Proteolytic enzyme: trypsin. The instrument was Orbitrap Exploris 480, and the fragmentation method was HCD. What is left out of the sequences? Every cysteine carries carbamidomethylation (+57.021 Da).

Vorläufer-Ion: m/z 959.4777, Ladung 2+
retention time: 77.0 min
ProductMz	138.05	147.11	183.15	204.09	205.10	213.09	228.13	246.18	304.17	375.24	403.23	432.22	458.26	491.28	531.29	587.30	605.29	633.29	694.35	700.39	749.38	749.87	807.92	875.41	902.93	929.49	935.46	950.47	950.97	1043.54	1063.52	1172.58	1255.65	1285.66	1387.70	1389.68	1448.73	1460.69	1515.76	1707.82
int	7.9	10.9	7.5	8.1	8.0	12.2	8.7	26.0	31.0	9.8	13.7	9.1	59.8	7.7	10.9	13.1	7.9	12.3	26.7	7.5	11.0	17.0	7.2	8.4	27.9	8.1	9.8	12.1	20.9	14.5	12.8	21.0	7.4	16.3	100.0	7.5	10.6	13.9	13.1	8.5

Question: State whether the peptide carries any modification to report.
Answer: None to report.

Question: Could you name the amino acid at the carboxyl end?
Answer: Lysine, i.e. K.

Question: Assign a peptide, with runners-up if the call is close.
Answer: LPDGSYLENTQLEPDVK - 99%

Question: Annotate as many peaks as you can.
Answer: y1 (147.11); a2 (183.15); internal-PD (213.09); y2 (246.18); y4 (458.26); y5 (587.30); a6 (605.29); b6 (633.29); y6 (700.39); b8 (875.41); y16^2 (902.93); y8 (929.49); prec-18^2 (950.47); prec-18^2 M+1 (950.97); y9 (1043.54); y10 (1172.58); y11 (1285.66); y12 (1448.73); b13 (1460.69); y15 (1707.82)
Further peaks fit a co-eluting peptide: FGVVQPNIQSLEDKMGR, charge 2, m/z 959.50; its peaks: b2 (205.10); b3 (304.17); b4 (403.23); y4 (491.28); b5 (531.29); y8 (935.46); y9 (1063.52); y12 (1387.70); y13 (1515.76)